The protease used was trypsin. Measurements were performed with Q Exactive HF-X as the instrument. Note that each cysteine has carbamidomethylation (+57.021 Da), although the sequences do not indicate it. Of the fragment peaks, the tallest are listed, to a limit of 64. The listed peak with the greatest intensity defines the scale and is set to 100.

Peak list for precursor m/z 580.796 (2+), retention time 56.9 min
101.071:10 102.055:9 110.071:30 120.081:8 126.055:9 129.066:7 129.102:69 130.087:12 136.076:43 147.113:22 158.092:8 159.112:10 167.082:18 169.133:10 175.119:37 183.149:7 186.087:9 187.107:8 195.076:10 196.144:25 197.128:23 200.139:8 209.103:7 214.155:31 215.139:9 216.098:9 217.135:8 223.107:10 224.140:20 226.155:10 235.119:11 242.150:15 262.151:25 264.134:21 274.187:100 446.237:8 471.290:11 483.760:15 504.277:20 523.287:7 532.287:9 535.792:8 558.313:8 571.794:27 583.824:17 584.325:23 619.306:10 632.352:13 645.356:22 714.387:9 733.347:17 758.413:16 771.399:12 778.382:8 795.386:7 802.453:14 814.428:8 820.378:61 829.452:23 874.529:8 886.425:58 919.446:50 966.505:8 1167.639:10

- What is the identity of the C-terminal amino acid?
  Residue: arginine (R).

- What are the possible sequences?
  QLVSNDLESR
Reliability: 99%

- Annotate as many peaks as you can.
  y1	175.12
y2	262.15
y4	504.28
y5	619.31
y6	733.35
y7	820.38
y8	919.45
b2	242.15
y1-NH3	158.09
b2-H2O	224.14
a1	101.07
a2	214.16
p-H2O++	571.79
immonium E	102.06